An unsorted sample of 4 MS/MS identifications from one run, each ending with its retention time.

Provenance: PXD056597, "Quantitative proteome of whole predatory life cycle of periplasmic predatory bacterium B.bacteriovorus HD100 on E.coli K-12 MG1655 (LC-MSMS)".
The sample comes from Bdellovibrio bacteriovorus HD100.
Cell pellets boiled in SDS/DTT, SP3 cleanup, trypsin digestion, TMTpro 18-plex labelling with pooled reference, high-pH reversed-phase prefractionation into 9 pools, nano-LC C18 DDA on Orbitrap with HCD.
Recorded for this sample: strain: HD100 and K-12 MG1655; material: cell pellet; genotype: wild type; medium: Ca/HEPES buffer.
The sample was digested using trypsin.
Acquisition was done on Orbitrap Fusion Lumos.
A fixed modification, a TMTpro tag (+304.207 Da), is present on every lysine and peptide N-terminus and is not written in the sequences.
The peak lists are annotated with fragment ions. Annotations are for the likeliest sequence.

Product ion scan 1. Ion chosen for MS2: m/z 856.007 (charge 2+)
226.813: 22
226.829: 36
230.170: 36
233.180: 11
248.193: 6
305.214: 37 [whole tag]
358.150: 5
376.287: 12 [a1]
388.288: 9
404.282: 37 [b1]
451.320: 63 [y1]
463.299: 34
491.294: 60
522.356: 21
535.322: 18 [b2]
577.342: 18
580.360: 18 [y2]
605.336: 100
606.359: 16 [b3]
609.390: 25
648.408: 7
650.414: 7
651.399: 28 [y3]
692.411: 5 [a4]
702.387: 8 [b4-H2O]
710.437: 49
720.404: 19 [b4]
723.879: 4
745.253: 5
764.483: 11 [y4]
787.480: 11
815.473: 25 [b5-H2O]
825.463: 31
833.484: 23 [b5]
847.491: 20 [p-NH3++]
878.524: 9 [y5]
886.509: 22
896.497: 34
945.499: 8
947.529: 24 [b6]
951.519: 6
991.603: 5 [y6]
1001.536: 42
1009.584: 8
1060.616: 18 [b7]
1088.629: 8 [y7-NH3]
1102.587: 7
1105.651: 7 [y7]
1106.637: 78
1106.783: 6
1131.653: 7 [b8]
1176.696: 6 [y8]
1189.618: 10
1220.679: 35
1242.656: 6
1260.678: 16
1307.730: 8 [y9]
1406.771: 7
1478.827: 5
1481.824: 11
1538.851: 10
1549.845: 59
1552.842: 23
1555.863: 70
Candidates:
1. VMANLNIAEK - 0.99
Likely co-fragmented peptide: WNPLADTSAK (2+, m/z 855.98): 522.36 -> y2, 605.34 -> b2, 609.39 -> y3, 710.44 -> y4, 825.46 -> y5, 886.51 -> b5, 896.50 -> y6, 1001.54 -> b6, 1009.58 -> y7, 1102.59 -> b7, 1106.64 -> y8, 1189.62 -> b8, 1220.68 -> y9
RT: 72.4 min

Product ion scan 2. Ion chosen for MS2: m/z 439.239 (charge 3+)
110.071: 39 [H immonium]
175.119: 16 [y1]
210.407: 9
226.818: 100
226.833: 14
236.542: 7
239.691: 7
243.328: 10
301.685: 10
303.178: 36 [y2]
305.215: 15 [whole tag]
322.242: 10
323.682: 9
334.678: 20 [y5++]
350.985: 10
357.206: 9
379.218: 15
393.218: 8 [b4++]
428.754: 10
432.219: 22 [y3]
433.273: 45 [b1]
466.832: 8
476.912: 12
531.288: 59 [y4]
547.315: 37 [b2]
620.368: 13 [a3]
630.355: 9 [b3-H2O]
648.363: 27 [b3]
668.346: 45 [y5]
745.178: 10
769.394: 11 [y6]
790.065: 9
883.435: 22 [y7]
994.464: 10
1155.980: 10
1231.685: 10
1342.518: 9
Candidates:
1. QNTHVEQR - 0.99
RT: 19.2 min

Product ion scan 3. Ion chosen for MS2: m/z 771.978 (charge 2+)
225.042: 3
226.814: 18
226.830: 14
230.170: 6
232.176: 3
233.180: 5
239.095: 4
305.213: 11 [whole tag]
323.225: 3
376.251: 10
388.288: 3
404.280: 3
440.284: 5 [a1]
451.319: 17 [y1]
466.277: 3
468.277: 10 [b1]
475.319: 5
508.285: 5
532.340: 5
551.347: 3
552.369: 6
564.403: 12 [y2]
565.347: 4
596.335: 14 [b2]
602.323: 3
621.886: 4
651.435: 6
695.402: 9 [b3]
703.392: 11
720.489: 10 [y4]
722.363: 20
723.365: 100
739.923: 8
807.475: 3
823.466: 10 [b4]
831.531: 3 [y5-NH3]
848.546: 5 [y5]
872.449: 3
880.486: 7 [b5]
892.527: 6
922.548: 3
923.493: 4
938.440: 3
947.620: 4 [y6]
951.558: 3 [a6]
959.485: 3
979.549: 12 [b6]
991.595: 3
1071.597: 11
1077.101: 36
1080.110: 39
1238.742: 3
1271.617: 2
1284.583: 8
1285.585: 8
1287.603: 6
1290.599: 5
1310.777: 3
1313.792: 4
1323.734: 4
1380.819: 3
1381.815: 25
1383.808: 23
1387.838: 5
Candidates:
1. YQVQGVLK - 0.99
RT: 62.7 min

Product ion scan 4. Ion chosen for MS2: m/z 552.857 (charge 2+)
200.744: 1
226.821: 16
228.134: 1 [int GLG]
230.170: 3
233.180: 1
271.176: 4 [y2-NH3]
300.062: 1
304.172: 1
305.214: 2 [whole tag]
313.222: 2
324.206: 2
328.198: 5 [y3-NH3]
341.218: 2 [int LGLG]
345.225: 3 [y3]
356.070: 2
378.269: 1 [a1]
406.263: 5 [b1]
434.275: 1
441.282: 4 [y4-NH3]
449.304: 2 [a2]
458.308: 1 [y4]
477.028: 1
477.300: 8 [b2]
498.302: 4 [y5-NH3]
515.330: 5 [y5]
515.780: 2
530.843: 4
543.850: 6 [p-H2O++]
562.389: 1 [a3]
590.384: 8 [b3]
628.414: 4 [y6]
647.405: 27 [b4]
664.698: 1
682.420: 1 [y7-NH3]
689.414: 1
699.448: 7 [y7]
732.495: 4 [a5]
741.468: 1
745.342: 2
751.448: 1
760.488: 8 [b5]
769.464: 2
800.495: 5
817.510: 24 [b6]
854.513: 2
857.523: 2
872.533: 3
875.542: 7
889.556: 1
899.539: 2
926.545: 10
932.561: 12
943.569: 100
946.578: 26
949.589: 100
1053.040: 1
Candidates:
1. TALGLGIR - 0.99
RT: 62.5 min